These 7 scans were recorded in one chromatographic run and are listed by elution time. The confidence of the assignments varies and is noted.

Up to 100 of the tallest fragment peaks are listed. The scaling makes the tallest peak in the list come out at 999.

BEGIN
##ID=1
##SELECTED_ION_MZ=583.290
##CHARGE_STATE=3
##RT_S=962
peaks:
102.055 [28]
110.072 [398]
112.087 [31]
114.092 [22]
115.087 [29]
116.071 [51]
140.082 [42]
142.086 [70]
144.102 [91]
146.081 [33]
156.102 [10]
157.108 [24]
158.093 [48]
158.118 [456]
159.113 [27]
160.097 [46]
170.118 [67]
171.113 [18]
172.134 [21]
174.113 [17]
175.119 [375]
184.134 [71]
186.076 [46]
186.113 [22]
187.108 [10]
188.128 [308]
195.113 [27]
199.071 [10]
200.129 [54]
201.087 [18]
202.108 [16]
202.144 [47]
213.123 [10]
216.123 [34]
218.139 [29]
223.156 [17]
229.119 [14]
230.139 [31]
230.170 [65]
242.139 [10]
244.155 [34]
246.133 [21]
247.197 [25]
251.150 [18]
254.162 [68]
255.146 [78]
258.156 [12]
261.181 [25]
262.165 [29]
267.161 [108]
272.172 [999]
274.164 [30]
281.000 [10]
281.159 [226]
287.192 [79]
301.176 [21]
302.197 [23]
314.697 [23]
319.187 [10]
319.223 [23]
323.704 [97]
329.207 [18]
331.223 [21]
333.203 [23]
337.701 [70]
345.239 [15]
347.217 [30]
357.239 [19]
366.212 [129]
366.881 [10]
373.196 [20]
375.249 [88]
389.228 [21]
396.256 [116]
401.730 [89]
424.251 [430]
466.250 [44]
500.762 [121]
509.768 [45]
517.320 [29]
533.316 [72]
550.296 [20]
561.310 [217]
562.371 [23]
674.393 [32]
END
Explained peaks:
- 102.055: imm. E
- 110.072: imm. H
- 112.087: imm. R-NH3
- 157.108: y1-H2O+
- 158.093: y1-NH3+
- 159.113: int(SV-CO)
- 171.113: int(IG)
- 175.119: y1+
- 187.108: int(SV)
- 201.087: int(AQ[Deamidated])
- 223.156: int(HI-CO)
- 229.119: int(VE)
- 230.170: cleaved tag
- 251.150: int(HI)
- 254.162: y2-H2O+
- 255.146: y2-NH3+
- 272.172: y2+
- 281.159: b3++
- 287.192: b1+
- 337.701: b4++
- 366.212: b5++
- 396.256: a2+
- 401.730: b6++
- 424.251: b2+
- 466.250: b7++
- 500.762: b8-H2O++
- 509.768: b8++
- 533.316: a3+
- 550.296: b9-H2O++
- 561.310: b3+
- 674.393: b4+
Shortlist: {"[TMT6plex]-GHHIGAQ[Deamidated]SVEDDPR": 0.98}
Modifications: a TMT 6/10/11-plex tag on the N-terminus and deamidation on Q7; Share of listed intensity explained: 61%; Backbone bonds with an ion: 10 of 13; Measured neutral mass: 1746.848 Da; Stretches of unproven order: V9-D12

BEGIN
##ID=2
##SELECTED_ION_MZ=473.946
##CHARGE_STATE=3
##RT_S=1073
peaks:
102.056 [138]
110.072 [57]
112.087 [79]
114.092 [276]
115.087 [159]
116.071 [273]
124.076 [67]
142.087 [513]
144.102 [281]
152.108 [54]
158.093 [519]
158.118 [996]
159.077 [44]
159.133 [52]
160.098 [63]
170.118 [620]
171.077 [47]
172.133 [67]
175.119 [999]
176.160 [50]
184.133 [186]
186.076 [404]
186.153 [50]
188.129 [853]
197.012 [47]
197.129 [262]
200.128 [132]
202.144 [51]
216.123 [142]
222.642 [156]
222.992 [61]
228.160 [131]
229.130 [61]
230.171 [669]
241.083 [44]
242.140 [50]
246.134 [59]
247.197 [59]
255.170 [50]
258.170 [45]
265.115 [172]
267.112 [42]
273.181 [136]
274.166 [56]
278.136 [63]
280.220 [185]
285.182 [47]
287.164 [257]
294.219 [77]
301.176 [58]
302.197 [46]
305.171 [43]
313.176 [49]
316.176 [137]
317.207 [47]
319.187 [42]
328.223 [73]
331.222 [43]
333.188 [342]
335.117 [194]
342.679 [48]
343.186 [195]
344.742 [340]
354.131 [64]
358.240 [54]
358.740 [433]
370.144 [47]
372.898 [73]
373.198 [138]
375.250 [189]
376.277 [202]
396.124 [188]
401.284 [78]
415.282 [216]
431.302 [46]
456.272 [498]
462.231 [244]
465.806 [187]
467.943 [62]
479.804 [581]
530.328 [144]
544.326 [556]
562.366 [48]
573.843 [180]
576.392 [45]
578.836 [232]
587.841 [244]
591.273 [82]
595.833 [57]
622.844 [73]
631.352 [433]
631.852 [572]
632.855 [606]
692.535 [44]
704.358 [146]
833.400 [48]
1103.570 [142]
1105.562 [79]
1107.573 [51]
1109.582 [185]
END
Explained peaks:
- 102.056: imm. E
- 112.087: imm. R-NH3
- 158.093: y1-NH3+
- 175.119: y1+
- 229.130: y2-NH3+
- 230.171: cleaved tag
- 294.219: b1++
- 333.188: y3+
- 358.740: b2++
- 415.282: b3++
- 462.231: y4+
- 467.943: p-H2O+++
- 479.804: b4++
- 544.326: b5++
- 578.836: b6-H2O++
- 587.841: b6++
- 591.273: y5+
- 704.358: y6+
- 833.400: y7+
Shortlist: {"[TMT6plex]-K[TMT6plex]EIEESAR": 0.99}
Modifications: a TMT 6/10/11-plex tag on the N-terminus and a TMT 6/10/11-plex tag on K1; Share of listed intensity explained: 30%; Backbone bonds with an ion: 7 of 7; Measured neutral mass: 1418.816 Da; Cleavage: one end was not made by the enzyme; Stretches of unproven order: none

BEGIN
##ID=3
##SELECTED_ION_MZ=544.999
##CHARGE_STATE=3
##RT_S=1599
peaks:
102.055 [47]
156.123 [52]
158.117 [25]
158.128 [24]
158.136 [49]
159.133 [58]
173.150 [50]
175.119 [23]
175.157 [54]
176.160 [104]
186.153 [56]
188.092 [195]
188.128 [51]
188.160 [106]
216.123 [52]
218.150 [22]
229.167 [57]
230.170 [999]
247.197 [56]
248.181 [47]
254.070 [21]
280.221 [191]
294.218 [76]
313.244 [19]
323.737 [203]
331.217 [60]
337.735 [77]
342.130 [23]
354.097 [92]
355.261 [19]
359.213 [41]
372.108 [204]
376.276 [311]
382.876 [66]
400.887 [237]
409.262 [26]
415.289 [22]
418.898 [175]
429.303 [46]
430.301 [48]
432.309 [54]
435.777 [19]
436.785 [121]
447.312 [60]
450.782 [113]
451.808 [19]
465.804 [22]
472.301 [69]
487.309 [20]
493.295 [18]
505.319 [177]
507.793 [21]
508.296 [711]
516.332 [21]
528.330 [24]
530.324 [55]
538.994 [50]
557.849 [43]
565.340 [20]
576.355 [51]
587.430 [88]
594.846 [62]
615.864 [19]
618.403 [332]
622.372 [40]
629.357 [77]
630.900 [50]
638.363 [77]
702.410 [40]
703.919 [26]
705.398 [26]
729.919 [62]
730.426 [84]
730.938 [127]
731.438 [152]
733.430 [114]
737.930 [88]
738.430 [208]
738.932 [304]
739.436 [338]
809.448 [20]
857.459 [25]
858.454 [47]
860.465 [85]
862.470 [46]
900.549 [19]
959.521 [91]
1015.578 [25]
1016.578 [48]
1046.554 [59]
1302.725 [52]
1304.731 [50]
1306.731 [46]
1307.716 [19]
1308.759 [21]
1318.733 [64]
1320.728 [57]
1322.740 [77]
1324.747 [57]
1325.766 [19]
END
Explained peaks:
- 102.055: imm. E
- 230.170: cleaved tag
- 294.218: b1++
- 337.735: b2++
- 342.130: int(PED)
- 376.276: y1+
- 450.782: b4++
- 487.309: y2-H2O+
- 505.319: y2+
- 508.296: b5++
- 538.994: p-H2O+++
- 587.430: b1+
- 618.403: y3+
- 629.357: b7++
- 733.430: y4+
- 862.470: y5+
- 900.549: b4+
- 959.521: y6+
- 1015.578: b5+
- 1046.554: y7+
Shortlist: {"[TMT6plex]-K[TMT6plex]SPEDLEK[TMT6plex]": 0.99}
Modifications: a TMT 6/10/11-plex tag on the N-terminus, a TMT 6/10/11-plex tag on K1 and a TMT 6/10/11-plex tag on K8; Share of listed intensity explained: 38%; Backbone bonds with an ion: 7 of 7; Measured neutral mass: 1631.975 Da; Cleavage: one end was not made by the enzyme; Stretches of unproven order: none

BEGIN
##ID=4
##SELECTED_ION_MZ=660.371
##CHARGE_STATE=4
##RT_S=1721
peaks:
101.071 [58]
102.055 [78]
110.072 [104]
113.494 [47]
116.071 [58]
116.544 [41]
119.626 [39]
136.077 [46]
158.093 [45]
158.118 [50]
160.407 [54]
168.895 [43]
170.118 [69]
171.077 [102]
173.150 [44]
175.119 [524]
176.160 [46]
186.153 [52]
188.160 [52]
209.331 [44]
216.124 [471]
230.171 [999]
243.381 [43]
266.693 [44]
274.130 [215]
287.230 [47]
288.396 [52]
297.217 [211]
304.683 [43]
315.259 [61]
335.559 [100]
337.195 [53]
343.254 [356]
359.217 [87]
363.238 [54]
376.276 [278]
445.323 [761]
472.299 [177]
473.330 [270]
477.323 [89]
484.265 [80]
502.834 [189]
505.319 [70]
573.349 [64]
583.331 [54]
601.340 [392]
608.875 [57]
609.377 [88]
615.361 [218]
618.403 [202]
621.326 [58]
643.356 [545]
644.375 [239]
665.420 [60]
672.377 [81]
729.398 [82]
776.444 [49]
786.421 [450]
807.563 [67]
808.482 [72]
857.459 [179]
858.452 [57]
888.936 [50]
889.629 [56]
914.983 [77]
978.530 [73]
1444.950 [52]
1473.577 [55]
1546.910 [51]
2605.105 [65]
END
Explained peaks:
- 101.071: imm. Q
- 102.055: imm. E
- 158.093: y1-NH3+
- 175.119: y1+
- 230.171: cleaved tag
- 266.693: y2++
- 297.217: y3+++
- 315.259: a1+
- 335.559: y4+++
- 343.254: b1+
- 445.323: y3++
- 472.299: b2+
- 502.834: y4++
- 573.349: a3+
- 583.331: b3-H2O+
- 601.340: b3+
- 672.377: b4+
- 729.398: b5+
- 786.421: b6+
- 857.459: b7+
- 889.629: y3+
Shortlist: {"[TMT6plex]-LEEAGGATSAQIEM[Oxidation]N[Deamidated]K[TMT6plex]K[TMT6plex]R via the M+1 peak": 0.90}
Modifications: a TMT 6/10/11-plex tag on the N-terminus, oxidation on M14, deamidation on N15, a TMT 6/10/11-plex tag on K16 and a TMT 6/10/11-plex tag on K17; Share of listed intensity explained: 50%; Backbone bonds with an ion: 11 of 17; Measured neutral mass: 2637.455 Da (M+1 peak); Stretches of unproven order: T8-M14

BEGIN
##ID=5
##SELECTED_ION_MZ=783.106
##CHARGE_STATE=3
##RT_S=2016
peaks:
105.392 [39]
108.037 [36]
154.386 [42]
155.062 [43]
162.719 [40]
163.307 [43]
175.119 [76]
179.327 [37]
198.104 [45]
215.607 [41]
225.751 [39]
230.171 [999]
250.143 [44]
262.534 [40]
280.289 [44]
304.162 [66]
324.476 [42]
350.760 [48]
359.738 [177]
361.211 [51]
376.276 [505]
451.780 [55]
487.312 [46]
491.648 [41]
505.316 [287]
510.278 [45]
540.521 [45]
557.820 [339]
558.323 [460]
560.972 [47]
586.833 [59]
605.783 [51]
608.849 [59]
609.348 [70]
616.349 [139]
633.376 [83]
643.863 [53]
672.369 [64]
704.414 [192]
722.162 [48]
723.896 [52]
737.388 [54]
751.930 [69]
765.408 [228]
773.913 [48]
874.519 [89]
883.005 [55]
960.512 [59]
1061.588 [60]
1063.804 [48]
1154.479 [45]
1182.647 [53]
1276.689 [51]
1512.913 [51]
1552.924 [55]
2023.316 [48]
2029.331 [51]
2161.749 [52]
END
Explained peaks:
- 230.171: cleaved tag
- 359.738: b2++
- 361.211: b1+
- 376.276: y1+
- 451.780: b4++
- 487.312: y2-H2O+
- 505.316: y2+
- 557.820: b6++
- 558.323: b6++ M+1
- 616.349: y3-NH3+
- 633.376: y3+
- 643.863: b8++
- 672.369: b9++
- 704.414: y4+
- 765.408: b11++
- 874.519: y6+
Shortlist: {"[TMT6plex]-MK[TMT6plex]PSPDTAGEGLAQEK[TMT6plex] via the M+1 peak": 0.99}
Modifications: a TMT 6/10/11-plex tag on the N-terminus, a TMT 6/10/11-plex tag on K2 and a TMT 6/10/11-plex tag on K16; Share of listed intensity explained: 64%; Backbone bonds with an ion: 12 of 15; Measured neutral mass: 2346.296 Da (M+1 peak); Stretches of unproven order: P3-S4, P5-D6, T7-A8

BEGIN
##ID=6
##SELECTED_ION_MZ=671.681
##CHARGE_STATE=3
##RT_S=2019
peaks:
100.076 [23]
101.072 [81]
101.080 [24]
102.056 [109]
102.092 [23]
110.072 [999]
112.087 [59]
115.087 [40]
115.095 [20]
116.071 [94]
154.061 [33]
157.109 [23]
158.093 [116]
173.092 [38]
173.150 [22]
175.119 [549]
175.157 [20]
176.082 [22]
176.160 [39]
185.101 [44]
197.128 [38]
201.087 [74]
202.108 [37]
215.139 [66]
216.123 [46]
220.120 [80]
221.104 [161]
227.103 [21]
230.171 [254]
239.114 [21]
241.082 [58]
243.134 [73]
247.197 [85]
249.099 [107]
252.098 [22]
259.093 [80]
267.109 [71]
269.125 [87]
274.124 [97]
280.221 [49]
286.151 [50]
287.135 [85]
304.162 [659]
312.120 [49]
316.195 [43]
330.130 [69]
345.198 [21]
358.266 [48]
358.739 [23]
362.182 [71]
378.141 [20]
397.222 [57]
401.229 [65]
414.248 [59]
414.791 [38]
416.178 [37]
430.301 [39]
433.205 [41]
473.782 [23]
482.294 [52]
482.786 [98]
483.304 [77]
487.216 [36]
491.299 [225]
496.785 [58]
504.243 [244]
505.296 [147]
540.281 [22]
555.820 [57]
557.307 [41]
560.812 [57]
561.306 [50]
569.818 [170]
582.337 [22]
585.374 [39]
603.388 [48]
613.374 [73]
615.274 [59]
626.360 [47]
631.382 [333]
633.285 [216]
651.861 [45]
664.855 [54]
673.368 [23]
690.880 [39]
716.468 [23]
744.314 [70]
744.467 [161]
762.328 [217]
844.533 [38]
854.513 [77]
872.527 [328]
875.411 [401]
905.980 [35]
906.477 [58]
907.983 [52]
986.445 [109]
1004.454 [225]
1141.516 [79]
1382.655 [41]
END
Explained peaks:
- 101.072: imm. Q
- 102.056: imm. E
- 110.072: imm. H
- 112.087: imm. R-NH3
- 157.109: y1-H2O+
- 158.093: y1-NH3+
- 173.092: int(EA-CO)
- 175.119: y1+
- 201.087: int(EA)
- 215.139: int(EL-CO)
- 230.171: cleaved tag
- 239.114: int(HE-CO)
- 241.082: int(EE-H2O)
- 243.134: int(EL)
- 249.099: int(HE-H2O)
- 259.093: int(EE)
- 267.109: int(HE)
- 286.151: y2-H2O+
- 287.135: y2-NH3+
- 304.162: y2+
- 312.120: int(EEA-H2O)
- 330.130: int(EEA)
- 416.178: y3-NH3+
- 433.205: y3+
- 487.216: y4-NH3+
- 504.243: y4+
- 615.274: y5-H2O+
- 633.285: y5+
- 690.880: b9++
- 744.314: y6-H2O+
- 762.328: y6+
- 875.411: y7+
- 986.445: y8-H2O+
- 1004.454: y8+
- 1141.516: y9+
Shortlist: {"[TMT6plex]-CRRVQHELEEAEER": 0.99}
Modifications: a TMT 6/10/11-plex tag on the N-terminus; Share of listed intensity explained: 57%; Backbone bonds with an ion: 9 of 13; Measured neutral mass: 2012.021 Da; Stretches of unproven order: C1-Q5

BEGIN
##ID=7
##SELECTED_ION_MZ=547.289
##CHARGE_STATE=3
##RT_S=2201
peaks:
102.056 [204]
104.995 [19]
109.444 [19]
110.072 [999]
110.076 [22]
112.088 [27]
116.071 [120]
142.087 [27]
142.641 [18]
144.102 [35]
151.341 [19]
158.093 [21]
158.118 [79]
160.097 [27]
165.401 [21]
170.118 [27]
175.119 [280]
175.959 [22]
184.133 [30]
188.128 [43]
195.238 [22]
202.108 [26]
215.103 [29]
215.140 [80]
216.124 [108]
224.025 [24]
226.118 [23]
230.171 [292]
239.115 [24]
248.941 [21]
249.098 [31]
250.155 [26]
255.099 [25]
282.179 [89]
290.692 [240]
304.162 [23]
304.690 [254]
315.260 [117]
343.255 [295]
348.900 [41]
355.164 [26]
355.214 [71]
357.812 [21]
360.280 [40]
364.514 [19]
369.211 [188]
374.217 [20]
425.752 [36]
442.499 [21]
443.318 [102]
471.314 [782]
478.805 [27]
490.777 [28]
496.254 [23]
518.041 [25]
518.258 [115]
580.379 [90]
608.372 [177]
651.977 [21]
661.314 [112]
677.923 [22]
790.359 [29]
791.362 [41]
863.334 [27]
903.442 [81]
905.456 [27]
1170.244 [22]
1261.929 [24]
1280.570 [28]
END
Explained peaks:
- 102.056: imm. E
- 110.072: imm. H
- 112.088: imm. R-NH3
- 158.093: y1-NH3+
- 175.119: y1+
- 215.103: int(E[Methyl]A)
- 230.171: cleaved tag
- 304.162: y2+
- 304.690: b3++
- 315.260: a1+
- 343.255: b1+
- 369.211: b4++
- 425.752: b5++
- 443.318: a2+
- 471.314: b2+
- 518.258: y4+
- 580.379: a3+
- 608.372: b3+
- 661.314: y5+
- 790.359: y6+
- 903.442: y7+
- 1280.570: y10-NH3+
Shortlist: {"[TMT6plex]-IQHELEE[Methyl]AE[Methyl]ER": 0.45, "[TMT6plex]-LQHELEE[Methyl]AE[Methyl]ER": 0.45}
Measured neutral mass: 1638.845 Da

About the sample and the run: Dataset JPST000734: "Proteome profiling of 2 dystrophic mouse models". The sample was sourced from Mus musculus. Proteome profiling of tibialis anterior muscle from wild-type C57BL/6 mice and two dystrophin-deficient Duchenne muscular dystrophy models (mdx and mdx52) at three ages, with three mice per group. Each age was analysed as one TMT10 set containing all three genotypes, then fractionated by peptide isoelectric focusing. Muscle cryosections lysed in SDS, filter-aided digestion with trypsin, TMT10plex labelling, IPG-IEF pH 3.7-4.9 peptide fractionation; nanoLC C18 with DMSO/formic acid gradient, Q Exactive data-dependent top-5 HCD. Recorded for this sample: strain: C57BL/6 background; material: tibialis anterior muscle; health: mixed: healthy and Duchenne muscular dystrophy models; time: 80 weeks of age; multiplexed genotypes: wild type, mdx, mdx52 (3 mice each); fraction: IEF fraction 69. Digest: trypsin. Peptides were fragmented with HCD and the spectra were recorded on Q Exactive.